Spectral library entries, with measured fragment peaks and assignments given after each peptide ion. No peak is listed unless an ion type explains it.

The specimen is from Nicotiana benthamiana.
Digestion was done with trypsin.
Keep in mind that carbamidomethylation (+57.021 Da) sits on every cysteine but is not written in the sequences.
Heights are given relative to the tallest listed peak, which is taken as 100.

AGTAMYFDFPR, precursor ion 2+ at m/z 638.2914
272.168 14 y2+
283.140 11 b4-H2O+
432.189 8 b5+
488.216 10 y7++
534.264 20 y4+
681.335 57 y5+
844.399 100 y6+
975.440 58 y7+
1046.477 6 y8+
Match confidence: 0.99

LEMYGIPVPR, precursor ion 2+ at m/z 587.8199
243.134 11 b2+
374.169 12 b3+
451.274 8 y4-NH3+
468.294 100 y4+
581.374 13 y5+
638.395 18 y6+
801.457 26 y7+
903.465 11 b8+
Match confidence: 0.99

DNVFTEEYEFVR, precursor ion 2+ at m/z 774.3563
230.077 32 b2+
311.130 35 b3-H2O+
421.252 37 y3+
476.210 40 b4+
559.243 32 b5-H2O+
695.340 9 y5-H2O+
713.359 53 y5+
835.356 27 b7+
842.412 31 y6+
998.409 16 b8+
1072.495 23 y8+
1201.564 19 y9-H2O+
1219.557 100 y9+
Match confidence: 0.99